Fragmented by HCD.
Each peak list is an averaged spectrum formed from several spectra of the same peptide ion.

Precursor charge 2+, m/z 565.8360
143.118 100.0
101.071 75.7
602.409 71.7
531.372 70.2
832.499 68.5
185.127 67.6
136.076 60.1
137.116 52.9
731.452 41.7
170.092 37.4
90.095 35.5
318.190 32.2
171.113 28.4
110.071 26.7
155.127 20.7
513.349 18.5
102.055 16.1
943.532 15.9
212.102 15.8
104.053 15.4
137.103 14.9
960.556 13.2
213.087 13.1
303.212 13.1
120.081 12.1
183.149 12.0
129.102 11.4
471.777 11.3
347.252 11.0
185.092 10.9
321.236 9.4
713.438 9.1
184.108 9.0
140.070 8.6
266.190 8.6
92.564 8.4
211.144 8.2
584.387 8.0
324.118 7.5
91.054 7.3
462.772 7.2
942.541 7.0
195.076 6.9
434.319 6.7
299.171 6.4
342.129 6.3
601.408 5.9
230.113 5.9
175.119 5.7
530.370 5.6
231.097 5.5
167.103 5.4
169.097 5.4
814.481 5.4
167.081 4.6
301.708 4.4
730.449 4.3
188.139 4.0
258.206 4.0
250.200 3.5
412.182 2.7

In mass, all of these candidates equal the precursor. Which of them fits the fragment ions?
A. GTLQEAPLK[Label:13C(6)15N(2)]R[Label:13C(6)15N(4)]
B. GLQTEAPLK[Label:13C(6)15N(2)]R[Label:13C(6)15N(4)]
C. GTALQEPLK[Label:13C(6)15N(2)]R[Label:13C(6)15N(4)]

Option B: GLQTEAPLK[Label:13C(6)15N(2)]R[Label:13C(6)15N(4)]. A count of matched b and y ions gives 7 for A, 11 for B and 5 for C.

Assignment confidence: 0.99
Fragment matches: {"185.13": "y1", "321.24": "y2", "434.32": "y3", "531.37": "y4", "602.41": "y5", "301.71": "y5++", "731.45": "y6", "832.50": "y7", "960.56": "y8", "171.11": "b2", "299.17": "b3", "713.44": "y6-H2O", "814.48": "y7-H2O", "942.54": "y8-H2O", "943.53": "y8-NH3", "471.78": "y8-H2O++", "143.12": "a2", "169.10": "internal AP", "183.15": "internal PL-CO", "211.14": "internal PL", "212.10": "internal QT-H2O", "213.09": "internal TE-H2O", "230.11": "internal QT", "231.10": "internal TE", "250.20": "internal LK[Label:13C(6)15N(2)]", "347.25": "internal PLK[Label:13C(6)15N(2)]", "101.07": "immonium Q", "102.06": "immonium E"}